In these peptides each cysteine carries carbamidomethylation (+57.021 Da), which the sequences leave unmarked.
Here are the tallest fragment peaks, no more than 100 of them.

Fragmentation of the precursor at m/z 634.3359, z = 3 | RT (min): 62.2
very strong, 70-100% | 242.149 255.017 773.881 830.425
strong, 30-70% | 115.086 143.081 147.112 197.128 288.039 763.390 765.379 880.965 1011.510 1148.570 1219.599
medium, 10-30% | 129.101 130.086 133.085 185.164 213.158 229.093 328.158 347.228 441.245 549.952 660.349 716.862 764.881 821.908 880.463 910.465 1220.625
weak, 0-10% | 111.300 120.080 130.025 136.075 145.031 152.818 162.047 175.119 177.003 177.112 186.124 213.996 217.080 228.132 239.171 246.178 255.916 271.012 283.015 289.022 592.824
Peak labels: y1 +K 147.11, y2 +V 246.18, y3 +T 347.23, y7 763.39, y8 +F 910.47, y9 +T 1011.51, y10 +H 1148.57, y11 +A 1219.60, y13++ +NV 716.86, y14++ +N 773.88, y15++ +L 830.43, b2 +AA 143.08, b3 +V 242.15, y1-H2O 129.10, y1-NH3 130.09, y14-H2O++ 764.88, y14-NH3++ 765.38, y15-NH3++ 821.91, a2 115.09, int(VL-CO) 185.16, int(VL) 213.16, int(DT) 217.08, int(LN) 228.13, int(NN) 229.09, int(NNV) 328.16, int(VLNN) 441.25, imm(F) 120.08
Leading candidate: AAVLNNVAHTFGLMDTVK
Est. probability: 99%
Modified residues: none; Calculated mass: 1899.9877 Da; Precursor mass error: -0.9 ppm; Intensity explained: 65%; Protein match: Glucocorticoid modulatory element-binding protein 1 (GMEB1, Q9Y692); Neutral mass: 1899.986 Da; Stretches of unproven order: N6-V7, G12-D15

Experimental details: The sample was prepared from Homo sapiens. For these spectra the fragmentation method was HCD.